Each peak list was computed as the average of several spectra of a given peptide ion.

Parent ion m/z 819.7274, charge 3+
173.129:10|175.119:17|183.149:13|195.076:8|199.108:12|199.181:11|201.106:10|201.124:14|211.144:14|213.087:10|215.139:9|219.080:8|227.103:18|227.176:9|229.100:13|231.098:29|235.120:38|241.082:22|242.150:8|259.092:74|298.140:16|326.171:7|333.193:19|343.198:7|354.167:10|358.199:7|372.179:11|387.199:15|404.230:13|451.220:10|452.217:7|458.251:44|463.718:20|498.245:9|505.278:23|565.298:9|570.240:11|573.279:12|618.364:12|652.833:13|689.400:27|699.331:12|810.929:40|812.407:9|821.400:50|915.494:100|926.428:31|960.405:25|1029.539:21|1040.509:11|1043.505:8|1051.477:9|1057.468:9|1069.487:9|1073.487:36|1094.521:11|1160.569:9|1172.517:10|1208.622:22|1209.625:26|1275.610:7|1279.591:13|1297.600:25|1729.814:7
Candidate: EELPMKPEDIDMNPEALTAWK, firm
Theoretical neutral mass: 2456.1603 Da
Intensity explained: 55%
Bonds covered: 13 of 20
Stretches of unproven order: P4-K6, P7-D9, P14-E15, W20-K21
Assigned peaks:
- int. LP-CO, 183.149
- int. PE-CO, 199.108
- int. PM-CO, 201.106
- int. LP, 211.144
- int. LT, 215.139
- int. PE, 227.103
- int. PM, 229.100
- a2, 231.098
- b2-H2O, 241.082
- b2, 259.092
- int. PEA, 298.140
- y2, 333.193
- b3-H2O, 354.167
- b3, 372.179
- y3-NH3, 387.199
- y3, 404.230
- b4-H2O, 451.220
- y8++, 458.251
- y4, 505.278
- int. PEDID, 570.240
- y5, 618.364
- y6, 689.400
- y8, 915.494
- y9, 1029.539
- y18++, 1043.505
- b9-H2O, 1051.477
- b9, 1069.487
- y10, 1160.569
- y11, 1275.610
- b11-H2O, 1279.591
- b11, 1297.600
- y15, 1729.814

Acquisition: Biological source: Escherichia coli. How were the ions fragmented? By HCD.